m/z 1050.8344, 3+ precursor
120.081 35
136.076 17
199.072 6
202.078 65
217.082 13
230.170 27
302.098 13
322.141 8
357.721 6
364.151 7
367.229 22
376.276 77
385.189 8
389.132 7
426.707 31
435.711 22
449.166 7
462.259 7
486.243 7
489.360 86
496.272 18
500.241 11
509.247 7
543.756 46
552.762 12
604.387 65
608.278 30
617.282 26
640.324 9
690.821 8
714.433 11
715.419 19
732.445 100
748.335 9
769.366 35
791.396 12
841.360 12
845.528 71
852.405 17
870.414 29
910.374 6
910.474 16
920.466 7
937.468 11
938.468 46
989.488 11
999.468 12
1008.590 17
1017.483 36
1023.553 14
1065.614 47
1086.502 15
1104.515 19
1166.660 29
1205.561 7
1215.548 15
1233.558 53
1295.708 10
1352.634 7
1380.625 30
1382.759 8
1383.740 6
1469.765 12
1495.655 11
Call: (tmt)-HEGSETFSEFN(deam)GESSETGYIQDIK(tmt)
How sure: near certain, 99%
Mods: a TMT 6/10/11-plex tag on the N-terminus, deamidation on N11 and a TMT 6/10/11-plex tag on K24; Calculated monoisotopic mass: 3149.4719 Da; Share of listed intensity explained: 87%; Cleavages seen: 20 of 23; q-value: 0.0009; Protein match: Uncharacterized protein (EU348_15205, A0A411DQ22); Position in protein: 31-54; Measured neutral mass: 3149.481 Da
Annotation: 120.081 -> imm F | 136.076 -> imm Y | 199.072 -> int(SE-H2O) | 217.082 -> int(SE) | 230.170 -> intact tag | 302.098 -> int(N(deam)GE) | 322.141 -> int(TGY) | 357.721 -> y4-H2O++ | 364.151 -> int(FSE) | 367.229 -> b1 | 376.276 -> y1 | 385.189 -> b5++ | 389.132 -> int(N(deam)GES) | 426.707 -> b6-H2O++ | 435.711 -> b6++ | 449.166 -> int(EFN(deam)G) | 489.360 -> y2 | 496.272 -> b2 | 500.241 -> b7-H2O++ | 509.247 -> b7++ | 543.756 -> b8-H2O++ | 552.762 -> b8++ | 604.387 -> y3 | 608.278 -> b9-H2O++ | 617.282 -> b9++ | 640.324 -> b4 | 690.821 -> b10++ | 714.433 -> y4-H2O | 715.419 -> y4-NH3 | 732.445 -> y4 | 748.335 -> b11++ | 769.366 -> b5 | 791.396 -> y12-NH3++ | 841.360 -> b13++ | 845.528 -> y5 | 852.405 -> b6-H2O | 870.414 -> b6 | 989.488 -> a7 | 999.468 -> b7-H2O | 1008.590 -> y6 | 1017.483 -> b7 | 1065.614 -> y7 | 1086.502 -> b8-H2O | 1104.515 -> b8 | 1166.660 -> y8 | 1205.561 -> a9 | 1215.548 -> b9-H2O | 1233.558 -> b9 | 1295.708 -> y9 | 1352.634 -> a10 | 1380.625 -> b10 | 1469.765 -> y11 | 1495.655 -> b11

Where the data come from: Biological source: Chryseobacterium sp. P567. Digest: trypsin. Fragment spectra were generated by HCD and measured on Orbitrap Exploris 480.